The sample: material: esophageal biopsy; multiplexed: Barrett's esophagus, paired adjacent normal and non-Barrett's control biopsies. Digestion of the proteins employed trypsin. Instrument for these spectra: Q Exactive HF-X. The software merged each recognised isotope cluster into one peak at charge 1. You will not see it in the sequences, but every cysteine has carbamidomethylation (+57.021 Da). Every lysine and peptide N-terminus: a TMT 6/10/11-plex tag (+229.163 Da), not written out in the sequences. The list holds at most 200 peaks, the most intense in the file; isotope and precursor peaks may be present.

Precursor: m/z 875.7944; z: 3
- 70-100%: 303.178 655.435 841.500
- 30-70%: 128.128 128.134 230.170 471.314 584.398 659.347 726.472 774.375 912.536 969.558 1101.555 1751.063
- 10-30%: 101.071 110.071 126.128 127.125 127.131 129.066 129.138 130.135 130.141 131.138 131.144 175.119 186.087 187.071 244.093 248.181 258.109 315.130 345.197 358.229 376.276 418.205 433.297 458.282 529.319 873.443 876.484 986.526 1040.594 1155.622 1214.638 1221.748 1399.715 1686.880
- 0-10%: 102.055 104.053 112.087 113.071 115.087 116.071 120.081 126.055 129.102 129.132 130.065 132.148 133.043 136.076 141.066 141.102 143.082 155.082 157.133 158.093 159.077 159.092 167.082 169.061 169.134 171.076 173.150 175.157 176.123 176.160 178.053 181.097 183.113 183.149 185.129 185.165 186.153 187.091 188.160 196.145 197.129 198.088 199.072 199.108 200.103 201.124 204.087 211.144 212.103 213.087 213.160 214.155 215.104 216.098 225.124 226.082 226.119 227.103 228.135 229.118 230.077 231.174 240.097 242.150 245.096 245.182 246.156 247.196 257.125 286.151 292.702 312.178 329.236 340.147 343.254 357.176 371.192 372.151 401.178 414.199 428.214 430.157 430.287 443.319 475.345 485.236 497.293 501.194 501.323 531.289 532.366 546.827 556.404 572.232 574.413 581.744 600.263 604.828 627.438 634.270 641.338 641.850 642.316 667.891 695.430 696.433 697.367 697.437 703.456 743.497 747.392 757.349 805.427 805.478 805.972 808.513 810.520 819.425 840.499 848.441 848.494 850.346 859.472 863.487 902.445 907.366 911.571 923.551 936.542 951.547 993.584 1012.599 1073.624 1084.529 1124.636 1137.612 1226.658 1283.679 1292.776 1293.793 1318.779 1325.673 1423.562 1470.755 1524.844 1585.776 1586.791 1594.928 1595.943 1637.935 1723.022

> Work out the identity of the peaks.
imm(Q): 101.071
imm(R-NH3): 112.087
int. AA-CO: 115.087
reporter: 126.128
reporter: 127.125
reporter: 127.131
reporter: 128.128
reporter: 128.134
int. AG: 129.066
reporter: 129.132
reporter: 129.138
reporter: 130.135
reporter: 130.141
reporter: 131.138
reporter: 131.144
reporter M+1: 132.148
int. AA: 143.082
int. LA-CO: 157.133
y1-NH3: 158.093
int. AD-CO: 159.077
y1: 175.119
y1 M+1: 176.123
int. LA: 185.129
int. LV-CO: 185.165
int. GQ: 186.087
int. AD: 187.071
int. GQ M+1: 187.091
int. AGA: 200.103
int. LD-CO: 201.124
int. LV: 213.160
int. QL-CO: 214.155
int. VD: 215.104
int. DQ-CO: 216.098
int. LD: 229.118
whole tag: 230.170
whole tag M+1: 231.174
int. QL: 242.150
int. DQ: 244.093
int. DQ M+1: 245.096
int. AGQ: 257.125
int. AAD: 258.109
y2-NH3: 286.151
y2: 303.178
int. ADAG: 315.130
int. QLD: 357.176
b1: 358.229
int. LAAD: 371.192
int. DAGQ: 372.151
y3-NH3: 401.178
int. GQLD: 414.199
y3: 418.205
a2: 443.319
b2: 471.314
int. QIDQ: 485.236
y4: 531.289
a3: 556.404
b3: 584.398
a4: 627.438
y5-H2O: 641.338
y5-NH3: 642.316
b4: 655.435
y5: 659.347
b5: 726.472
y6-NH3: 757.349
y6: 774.375
b6: 841.500
y7: 873.443
b7: 912.536
b8-H2O: 951.547
b8: 969.558
y8: 986.526
a9: 1012.599
b9: 1040.594
y9-NH3: 1084.529
y9: 1101.555
b10-H2O: 1137.612
b10: 1155.622
y10: 1214.638
b11: 1226.658
b12: 1283.679
y11-NH3: 1325.673
y12: 1399.715
y13: 1470.755
y14: 1585.776
y14 M+1: 1586.791

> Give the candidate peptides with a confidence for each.
- QILAADAGADAGQLDLVDQIDQR [99%]

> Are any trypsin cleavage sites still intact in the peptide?
Missed sites: 0.